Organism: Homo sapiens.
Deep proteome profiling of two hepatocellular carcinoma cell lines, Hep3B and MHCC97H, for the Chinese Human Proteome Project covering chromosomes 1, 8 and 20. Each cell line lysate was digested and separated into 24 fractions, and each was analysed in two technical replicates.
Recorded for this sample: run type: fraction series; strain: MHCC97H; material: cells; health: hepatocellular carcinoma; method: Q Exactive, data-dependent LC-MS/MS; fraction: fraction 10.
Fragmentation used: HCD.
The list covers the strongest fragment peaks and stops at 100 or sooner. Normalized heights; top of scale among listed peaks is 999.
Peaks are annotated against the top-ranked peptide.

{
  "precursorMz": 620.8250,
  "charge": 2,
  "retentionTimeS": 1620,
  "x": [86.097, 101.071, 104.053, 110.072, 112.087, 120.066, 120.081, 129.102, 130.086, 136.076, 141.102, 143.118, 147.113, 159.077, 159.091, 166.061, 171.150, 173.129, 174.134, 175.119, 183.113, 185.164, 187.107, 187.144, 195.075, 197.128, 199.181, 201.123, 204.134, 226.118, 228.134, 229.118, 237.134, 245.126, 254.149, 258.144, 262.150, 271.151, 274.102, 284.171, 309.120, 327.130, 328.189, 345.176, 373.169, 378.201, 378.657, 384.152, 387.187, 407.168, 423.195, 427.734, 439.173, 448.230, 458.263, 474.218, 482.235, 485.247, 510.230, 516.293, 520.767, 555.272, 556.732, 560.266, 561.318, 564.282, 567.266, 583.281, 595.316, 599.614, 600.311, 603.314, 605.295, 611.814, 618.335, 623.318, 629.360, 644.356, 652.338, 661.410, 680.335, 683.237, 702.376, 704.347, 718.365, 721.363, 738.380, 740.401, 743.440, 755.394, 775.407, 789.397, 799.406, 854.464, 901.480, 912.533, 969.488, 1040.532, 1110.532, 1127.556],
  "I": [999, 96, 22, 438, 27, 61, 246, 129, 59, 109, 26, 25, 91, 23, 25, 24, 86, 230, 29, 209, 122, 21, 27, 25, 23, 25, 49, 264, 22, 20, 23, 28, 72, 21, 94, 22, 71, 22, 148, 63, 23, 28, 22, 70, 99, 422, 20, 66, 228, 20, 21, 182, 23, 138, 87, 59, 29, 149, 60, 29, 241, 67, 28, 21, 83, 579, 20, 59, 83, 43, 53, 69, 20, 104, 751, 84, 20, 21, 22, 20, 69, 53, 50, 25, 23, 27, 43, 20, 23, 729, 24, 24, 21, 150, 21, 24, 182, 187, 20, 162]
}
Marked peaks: imm L/I = 86.097, imm H = 110.072, imm R-17 = 112.087, int(SA) = 159.077, imm W = 159.091, a2 = 173.129, a2 iso1 = 174.134, y1 = 175.119, b2-18 = 183.113, b2 = 201.123, int(VH) = 237.134, y2-17 = 245.126, b3-18 = 254.149, y2 = 262.150, int(SAD) = 274.102, int(SADV) = 373.169, y6^2 = 378.201, b4 = 387.187, int(ADVH) = 423.195, y7^2 = 427.734, y3 = 448.230, y8^2 = 485.247, y9^2 = 520.767, y10-18^2 = 555.272, y4 = 561.318, y10^2 = 564.282, a6 = 595.316, precursor-18^2 = 611.814, y5 = 618.335, b6 = 623.318, a7 = 652.338, b7 = 680.335, y6 = 755.394, b8-18 = 775.407, y7 = 854.464, y8 = 969.488, y9 = 1040.532, y10-17 = 1110.532, y10 = 1127.556
Best match: ISADVHGIWSR, secure
Modifications: none
Formula: C55H85N17O16
Calculated monoisotopic mass: 1239.6360 Da
Matched intensity: 74%
Bond coverage: 10 of 10
Taxon: Homo sapiens
Neutral mass: 1239.635 Da